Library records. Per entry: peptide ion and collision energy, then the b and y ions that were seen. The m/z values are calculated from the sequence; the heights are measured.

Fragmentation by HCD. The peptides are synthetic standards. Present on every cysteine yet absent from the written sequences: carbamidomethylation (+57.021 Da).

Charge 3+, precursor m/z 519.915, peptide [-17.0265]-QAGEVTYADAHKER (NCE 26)
<peaks>
175.1190   1 y1
183.0764   5 b2
304.1616   1 y2
320.6799   3 y5(2+)
369.1405   22 b4
378.1934   2 y6(2+)
413.7119   11 y7(2+)
432.2565   1 y3
468.2089   4 b5
495.2436   31 y8(2+)
545.7675   100 y9(2+)
595.3016   68 y10(2+)
640.3525   2 y5
659.8229   2 y11(2+)
688.3337   5 y12(2+)
755.3795   3 y6
826.4166   5 y7
989.4799   2 y8
</peaks>

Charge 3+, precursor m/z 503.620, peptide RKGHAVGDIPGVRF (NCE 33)
<peaks>
166.0863   3 y1
240.1455   8 b4(2+)
275.6641   33 b5(2+)
288.1686   32 y5(2+)
325.1983   36 b6(2+)
344.7107   2 y6(2+)
353.7090   5 b7(2+)
402.2242   6 y7(2+)
411.2225   89 b8(2+)
421.2558   2 y3
467.7645   25 b9(2+)
478.2773   12 y4
479.2837   11 b4
544.8016   1 b11(2+)
550.3209   7 b5
575.3300   100 y5
649.3893   1 b6
688.4141   19 y6
803.4410   5 y7
821.4377   19 b8
860.4625   29 y8
934.5217   4 b9
959.5309   8 y9
1030.5680   2 y10
</peaks>

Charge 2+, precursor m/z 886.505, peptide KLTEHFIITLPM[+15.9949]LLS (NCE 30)
<peaks>
110.0706   1 Imm-H
219.1339   4 y2
242.1863   1 b2
332.2180   2 y3
435.2476   1 b7(2+)
472.2766   7 b4
479.2534   2 y4
491.7896   3 b8(2+)
542.3135   10 b9(2+)
576.3062   84 y5
598.8555   20 b10(2+)
609.3355   9 b5
647.3819   25 b11(2+)
689.3902   14 y6
720.8996   100 b12(2+)
756.4039   13 b6
777.4417   58 b13(2+)
790.4379   2 y7
833.9836   20 b14(2+)
869.4880   26 b7
903.5220   3 y8
982.5720   35 b8
1083.6198   21 b9
1196.7037   85 b10
1440.7920   3 b12
</peaks>

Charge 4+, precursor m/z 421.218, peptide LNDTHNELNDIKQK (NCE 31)
<peaks>
147.1128   23 y1
202.1368   2 y3(2+)
228.1343   22 b2
258.6788   100 y4(2+)
275.1714   49 y2
316.1923   17 y5(2+)
343.1612   25 b3
373.2138   21 y6(2+)
403.2664   96 y3
412.6803   4 b7(2+)
413.5544   16 y10(3+)
429.7558   12 y7(2+)
447.2370   21 y11(3+)
485.5793   21 y12(3+)
512.5865   25 b13(3+)
516.3504   47 y4
523.5936   24 y13(3+)
551.2986   21 y9(2+)
619.8280   40 y10(2+)
631.3774   53 y5
670.3519   21 y11(2+)
727.8654   12 y12(2+)
745.4203   70 y6
824.3533   28 b7
858.5043   13 y7
937.4374   4 b8
987.5469   3 y8
1101.5898   11 y9
</peaks>

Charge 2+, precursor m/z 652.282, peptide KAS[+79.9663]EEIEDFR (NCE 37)
<peaks>
175.1190   12 y1
200.1394   19 b2
322.1874   100 y2
437.2143   6 y3
566.2569   7 y4
625.2229   1 b5
679.3409   12 y5
808.3835   11 y6
937.4261   14 y7
982.3765   2 b8
</peaks>

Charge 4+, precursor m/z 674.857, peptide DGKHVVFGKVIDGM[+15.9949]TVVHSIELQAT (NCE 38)
<peaks>
120.0655   100 y1
191.1026   46 y2
301.1506   18 b3
438.2096   19 b4
484.7693   49 b9(2+)
534.3035   48 b10(2+)
537.2780   55 b5
590.8455   18 b11(2+)
636.3464   36 b6
646.0085   25 b18(3+)
648.3589   16 b12(2+)
675.0192   31 b19(3+)
676.8697   6 b13(2+)
750.3874   13 b14(2+)
755.7280   21 b21(3+)
761.4039   5 y7
783.4148   24 b7
800.9113   8 b15(2+)
815.4113   6 y15(2+)
840.4363   17 b8
850.4454   13 b16(2+)
899.9797   14 b17(2+)
968.5312   14 b9
1067.5996   4 b10
</peaks>

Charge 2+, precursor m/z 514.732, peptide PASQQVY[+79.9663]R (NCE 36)
<peaks>
169.0972   64 b2
175.1190   90 y1
256.1292   17 b3
418.1486   28 y2
517.2170   22 y3
860.3662   100 y6
931.4033   85 y7
</peaks>

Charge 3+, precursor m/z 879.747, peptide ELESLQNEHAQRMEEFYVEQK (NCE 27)
<peaks>
147.1128   23 y1
243.1339   54 b2
275.1714   46 y2
372.1765   23 b3
404.2140   23 y3
459.2086   15 b4
503.2824   15 y4
666.3457   15 y5
679.8241   15 y10(2+)
743.8534   23 y11(2+)
779.3719   46 y12(2+)
813.4141   8 y6
814.3941   8 b7
847.9014   54 y13(2+)
848.3914   69 b14(2+)
912.4227   31 y14(2+)
912.9127   38 b15(2+)
942.4567   8 y7
943.4367   15 b8
969.4442   92 y15(2+)
986.4469   23 b16(2+)
1033.4734   100 y16(2+)
1067.9785   23 b17(2+)
1071.4993   8 y8
1080.4956   8 b9
1090.0155   46 y17(2+)
1117.5128   23 b18(2+)
1133.5315   100 y18(2+)
1182.0341   31 b19(2+)
1198.0527   92 y19(2+)
1246.0634   8 b20(2+)
</peaks>

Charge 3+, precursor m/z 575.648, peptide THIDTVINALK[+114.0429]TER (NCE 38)
<peaks>
175.1190   61 y1
239.1139   48 b2
304.1616   9 y2
352.1979   28 b3
405.2092   53 y3
467.2249   20 b4
568.2725   39 b5
647.3471   100 y4
667.3409   51 b6
760.4312   47 y5
780.4250   23 b7
831.4683   40 y6
894.4680   12 b8
945.5112   63 y7
1058.5953   12 y8
</peaks>

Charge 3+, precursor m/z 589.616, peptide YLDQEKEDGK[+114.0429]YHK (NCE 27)
<peaks>
147.1128   2 y1
277.1547   11 b2
284.1717   2 y2
373.7008   5 y5(2+)
392.1816   2 b3
431.2143   1 y6(2+)
447.2350   1 y3
559.7831   3 y8(2+)
624.3044   5 y9(2+)
688.3337   8 y10(2+)
745.8472   100 y11(2+)
802.3892   32 y12(2+)
810.8681   4 b12(2+)
861.4213   2 y6
990.4639   3 y7
1021.4473   2 b8
1118.5588   1 y8
</peaks>

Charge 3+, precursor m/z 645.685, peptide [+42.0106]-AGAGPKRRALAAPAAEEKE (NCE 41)
<peaks>
148.0604   20 y1
171.0764   54 b2
242.1135   36 b3
276.1554   70 y2
299.1350   16 b4
387.1874   19 y7(2+)
405.1980   7 y3
418.7461   8 b8(2+)
454.2647   6 b9(2+)
510.8067   10 b10(2+)
546.3253   21 b11(2+)
581.8438   66 b12(2+)
630.3702   25 b13(2+)
665.8887   79 b14(2+)
676.3148   2 y6
680.3839   10 b7
701.4073   58 b15(2+)
765.9286   100 b16(2+)
830.4499   37 b17(2+)
894.4974   3 b18(2+)
1020.6061   3 b10
1091.6432   2 b11
1162.6803   2 b12
</peaks>

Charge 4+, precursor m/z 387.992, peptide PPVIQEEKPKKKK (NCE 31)
<peaks>
147.1128   27 y1
195.1128   12 b2
202.1550   1 y3(2+)
275.2078   19 y2
294.1812   100 b3
295.8675   3 y7(3+)
314.7289   11 y5(2+)
378.7763   15 y6(2+)
403.3027   12 y3
407.2653   68 b4
419.2626   3 y10(3+)
443.2976   16 y7(2+)
468.2854   3 b12(3+)
484.6363   21 y12(3+)
507.8189   24 y8(2+)
531.3977   5 y4
535.3239   8 b5
571.8482   14 y9(2+)
664.3665   2 b6
677.9245   8 y11(2+)
756.5454   4 y6
885.5880   1 y7
1014.6306   3 y8
</peaks>

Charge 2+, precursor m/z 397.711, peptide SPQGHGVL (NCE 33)
<peaks>
132.1019   100 y1
185.0921   46 b2
231.1703   13 y2
254.1192   46 b5(2+)
282.6299   49 b6(2+)
354.1954   68 y7(2+)
425.2507   40 y4
482.2722   20 y5
564.2525   73 b6
610.3307   16 y6
663.3209   17 b7
707.3835   14 y7
</peaks>

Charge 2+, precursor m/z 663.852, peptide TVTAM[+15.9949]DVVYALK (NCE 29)
<peaks>
147.1128   12 y1
201.1234   66 b2
260.1969   11 y2
302.1711   15 b3
331.2340   7 y3
477.7519   29 y8(2+)
494.2973   22 y4
513.2704   6 y9(2+)
563.7943   42 y10(2+)
593.3657   19 y5
692.4341   12 y6
807.4611   30 y7
954.4965   46 y8
1025.5336   37 y9
1126.5813   100 y10
</peaks>